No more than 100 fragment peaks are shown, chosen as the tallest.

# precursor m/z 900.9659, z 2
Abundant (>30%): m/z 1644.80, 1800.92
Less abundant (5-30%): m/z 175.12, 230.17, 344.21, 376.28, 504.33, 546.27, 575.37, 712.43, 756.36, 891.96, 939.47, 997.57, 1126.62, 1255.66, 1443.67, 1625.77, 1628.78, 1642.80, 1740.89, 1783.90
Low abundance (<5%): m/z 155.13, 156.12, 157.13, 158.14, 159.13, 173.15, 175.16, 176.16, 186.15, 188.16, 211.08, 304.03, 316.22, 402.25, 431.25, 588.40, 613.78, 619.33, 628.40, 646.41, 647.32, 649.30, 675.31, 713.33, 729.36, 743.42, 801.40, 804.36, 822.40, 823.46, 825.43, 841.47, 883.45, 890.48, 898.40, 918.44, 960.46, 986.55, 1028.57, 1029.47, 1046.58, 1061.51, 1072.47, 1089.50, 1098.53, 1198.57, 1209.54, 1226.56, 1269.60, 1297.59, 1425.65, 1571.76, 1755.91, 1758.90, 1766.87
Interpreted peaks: 376.28 (y1); 504.33 (y2); 575.37 (y3); 712.43 (y4); 841.47 (y5); 997.57 (y6); 1126.62 (y7); 1255.66 (y8); 729.36 (y10^2+); 344.21 (b1); 431.25 (b2); 546.27 (b3); 675.31 (b4); 804.36 (b5); 960.46 (b6); 1089.50 (b7); 1226.56 (b8); 613.78 (b8^2+); 1297.59 (b9); 649.30 (b9^2+); 1425.65 (b10); 713.33 (b10^2+); 823.46 (y5-H2O); 619.33 (y8-H2O^2+); 1072.47 (b7-NH3); 1209.54 (b8-NH3); 316.22 (a1); 647.32 (a4); 1061.51 (a7); 1198.57 (a8); 1269.60 (a9); 891.96 (p-H2O^2+); 1800.92 (p); 230.17 (cleaved tag)
Leading candidate: (+229.16)-NSDEEREHAQK(+229.16)
ID confidence: almost certain
Lower-ranked matches: none in contention
Modified residues: a TMT 6/10/11-plex tag on the N-terminus and a TMT 6/10/11-plex tag on K11 | Monoisotopic mass: 1799.9168 Da | Mass error: +0.3 ppm | Cleavages seen: 10 of 10

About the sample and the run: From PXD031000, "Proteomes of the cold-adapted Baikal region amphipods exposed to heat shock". Whole animals (pooled for small species); reduction with TCEP, alkylation with IAA, trypsin digestion and TMT 10-plex labelling on SP3 beads; nano-UPLC C18 150-min gradient, chip-based ESI, Q Exactive HCD. The sample: organism: Eulimnogammarus cyaneus; material: whole body; mixed conditions: heat shock (24.6 °C, 24 h), control 6 °C before and after exposition, pooled reference. The protease here was trypsin. MS used: Q Exactive. Fragment peaks have been charge-reduced to 1+ wherever their charge could be determined.